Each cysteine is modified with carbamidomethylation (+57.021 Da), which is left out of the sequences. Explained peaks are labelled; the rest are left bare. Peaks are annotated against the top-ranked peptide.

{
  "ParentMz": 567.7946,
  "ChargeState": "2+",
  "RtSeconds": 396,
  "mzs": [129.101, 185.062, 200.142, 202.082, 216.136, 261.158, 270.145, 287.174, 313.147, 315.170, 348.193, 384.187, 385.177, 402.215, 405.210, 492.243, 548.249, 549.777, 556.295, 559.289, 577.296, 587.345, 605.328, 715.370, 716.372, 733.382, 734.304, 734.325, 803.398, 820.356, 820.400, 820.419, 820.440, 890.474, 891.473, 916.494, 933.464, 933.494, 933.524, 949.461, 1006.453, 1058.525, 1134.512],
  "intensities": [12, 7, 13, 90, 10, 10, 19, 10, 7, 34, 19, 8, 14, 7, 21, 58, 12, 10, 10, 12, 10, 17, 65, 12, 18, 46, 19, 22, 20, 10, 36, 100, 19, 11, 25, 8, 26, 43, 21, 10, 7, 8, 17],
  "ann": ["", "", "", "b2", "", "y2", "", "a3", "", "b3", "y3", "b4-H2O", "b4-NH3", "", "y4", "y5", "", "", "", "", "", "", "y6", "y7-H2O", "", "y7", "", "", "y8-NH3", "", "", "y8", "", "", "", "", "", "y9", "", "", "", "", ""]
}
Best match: SNLSQISGSNK
Certainty: 0.99
Mass error: +6.1 ppm
Share of listed intensity explained: 58%
Cleavages seen: 8 of 10
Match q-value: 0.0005
Neutral mass: 1133.575 Da

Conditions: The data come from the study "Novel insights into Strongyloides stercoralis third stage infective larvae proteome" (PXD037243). The sample originates from Strongyloides stercoralis. The study characterises the proteome of Strongyloides stercoralis infective third-stage larvae (iL3) cultured from the stool of an infected person. Identified proteins were annotated by GO and InterPro terms and screened for low homology and predicted B-cell epitopes to propose serodiagnostic candidates. There is no comparison between conditions. Experimental condition: material: infective third-stage larvae (iL3); time: 3 days agar plate culture; extract: RapiGest SF in TEAB lysate, tryptic digest. The digest was prepared with trypsin. Mass spectrometer: TripleTOF 5600.